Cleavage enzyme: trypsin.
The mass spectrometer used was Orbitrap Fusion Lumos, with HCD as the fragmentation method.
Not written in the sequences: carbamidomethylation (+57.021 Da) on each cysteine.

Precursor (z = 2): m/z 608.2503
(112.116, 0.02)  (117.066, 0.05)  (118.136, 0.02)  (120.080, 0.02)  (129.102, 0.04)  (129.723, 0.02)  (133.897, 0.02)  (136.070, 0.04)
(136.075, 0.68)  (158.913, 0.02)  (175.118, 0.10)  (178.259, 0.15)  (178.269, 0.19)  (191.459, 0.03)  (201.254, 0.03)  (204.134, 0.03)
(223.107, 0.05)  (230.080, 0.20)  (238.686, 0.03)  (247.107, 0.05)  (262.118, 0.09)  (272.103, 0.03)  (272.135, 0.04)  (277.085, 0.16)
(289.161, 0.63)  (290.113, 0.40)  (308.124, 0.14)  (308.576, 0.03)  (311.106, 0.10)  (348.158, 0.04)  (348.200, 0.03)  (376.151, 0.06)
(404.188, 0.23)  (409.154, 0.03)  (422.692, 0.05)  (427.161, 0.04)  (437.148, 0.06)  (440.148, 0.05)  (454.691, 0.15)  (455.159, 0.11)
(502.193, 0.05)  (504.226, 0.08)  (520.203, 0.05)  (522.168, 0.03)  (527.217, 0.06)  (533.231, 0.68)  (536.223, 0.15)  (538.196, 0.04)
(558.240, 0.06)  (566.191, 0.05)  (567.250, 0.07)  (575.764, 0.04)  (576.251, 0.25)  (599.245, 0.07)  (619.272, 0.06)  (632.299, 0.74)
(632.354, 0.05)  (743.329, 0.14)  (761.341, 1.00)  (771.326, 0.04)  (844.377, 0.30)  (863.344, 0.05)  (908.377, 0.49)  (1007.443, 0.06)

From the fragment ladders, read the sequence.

Converting the precursor at m/z 608.2503 (2+) to neutral mass gives 1214.486 Da.

Series: y; read from: C-terminus; start: water plus a proton (19.018):
y1 175.118: +156.100 = R
y2 289.161: +114.043 = N
y3 404.188: +115.027 = D
y4 533.231: +129.043 = E
y5 632.299: +99.068 = V
y6 761.341: +129.042 = E
y7 908.377: +147.036 = M(+15.99)
The whole peptide (MH+) lies 307.12 above the last y ion, matching possibly C(+57.02) + F

b series, read from the N-terminus, beginning at a proton (1.007):
b 308.124: +307.117 = possibly C(+57.02) + F
b 455.159: +147.035 = M(+15.99)

These singly charged ions give only part of the sequence: [307.117 Da]M[Oxidation]EVEDNR.

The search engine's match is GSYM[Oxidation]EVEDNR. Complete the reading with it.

307.117 = GSY (calculated 307.117)
Its calculated mass is 1214.487 Da, and the precursor gives 1214.486.

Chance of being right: 0.99
Labelled peaks: 117.066 = a2 | 136.075 = imm. Y | 175.118 = y1 | 272.135 = y2-NH3 | 277.085 = internal M[Oxidation]E | 289.161 = y2 | 290.113 = b3-H2O | 308.124 = b3 | 311.106 = internal YM[Oxidation] | 376.151 = internal M[Oxidation]EV | 404.188 = y3 | 422.692 = y7-CH4SO²⁺ | 427.161 = a4 | 437.148 = b4-H2O | 440.148 = internal YM[Oxidation]E | 454.691 = y7²⁺ | 455.159 = b4 | 504.226 = y8-CH4SO²⁺ | 520.203 = b5-CH4SO | 527.217 = y8-H2O²⁺ | 533.231 = y4 | 536.223 = y8²⁺ | 566.191 = b5-H2O | 576.251 = p-CH4SO²⁺ | 599.245 = p-H2O²⁺ | 619.272 = b6-CH4SO | 632.299 = y5 | 743.329 = y6-H2O | 761.341 = y6 | 844.377 = y7-CH4SO | 863.344 = b8-CH4SO | 908.377 = y7 | 1007.443 = y8-CH4SO